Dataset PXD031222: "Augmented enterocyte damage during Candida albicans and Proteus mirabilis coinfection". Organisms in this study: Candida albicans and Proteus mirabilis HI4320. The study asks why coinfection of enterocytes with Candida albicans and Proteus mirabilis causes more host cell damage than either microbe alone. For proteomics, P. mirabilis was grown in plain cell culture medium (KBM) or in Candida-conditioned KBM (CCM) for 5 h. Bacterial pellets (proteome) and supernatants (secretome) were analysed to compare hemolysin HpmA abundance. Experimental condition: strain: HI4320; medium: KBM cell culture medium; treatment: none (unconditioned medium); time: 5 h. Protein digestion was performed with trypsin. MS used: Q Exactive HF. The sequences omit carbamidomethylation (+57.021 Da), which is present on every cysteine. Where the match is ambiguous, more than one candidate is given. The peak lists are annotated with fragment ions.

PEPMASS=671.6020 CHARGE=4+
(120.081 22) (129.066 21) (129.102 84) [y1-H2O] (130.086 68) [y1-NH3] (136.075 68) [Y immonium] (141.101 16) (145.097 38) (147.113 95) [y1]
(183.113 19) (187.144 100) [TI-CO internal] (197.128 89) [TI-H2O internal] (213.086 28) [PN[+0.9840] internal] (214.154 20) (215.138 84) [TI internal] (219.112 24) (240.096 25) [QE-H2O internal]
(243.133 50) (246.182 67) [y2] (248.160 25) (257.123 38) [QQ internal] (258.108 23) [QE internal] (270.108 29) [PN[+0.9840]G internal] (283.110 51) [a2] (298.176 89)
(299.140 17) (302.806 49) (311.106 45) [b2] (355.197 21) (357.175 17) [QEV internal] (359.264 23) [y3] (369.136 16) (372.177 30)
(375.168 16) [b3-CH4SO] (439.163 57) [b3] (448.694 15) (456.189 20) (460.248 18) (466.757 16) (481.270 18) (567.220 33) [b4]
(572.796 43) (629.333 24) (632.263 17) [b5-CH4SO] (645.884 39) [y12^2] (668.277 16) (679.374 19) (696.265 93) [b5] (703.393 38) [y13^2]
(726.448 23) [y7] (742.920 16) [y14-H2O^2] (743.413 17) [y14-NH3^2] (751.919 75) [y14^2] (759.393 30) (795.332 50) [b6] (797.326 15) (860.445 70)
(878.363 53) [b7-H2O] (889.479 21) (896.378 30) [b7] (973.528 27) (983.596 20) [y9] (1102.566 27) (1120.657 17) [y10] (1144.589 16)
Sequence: M[+15.9949]YQQEVTITAPN[+0.9840]GLHTRPAAQLVK
How sure: high
Runners-up: none found
Formula: C117H191N33O37S | Calculated mass: 2682.3799 Da | From protein: Phosphocarrier protein HPr (hpr, B4EZR6) | Protein's organism: Proteus mirabilis | Neutral mass: 2682.379 Da | Order not shown by the fragments: M1-Y2, I8-A10, G13-L14, T16-R17, P18-Q21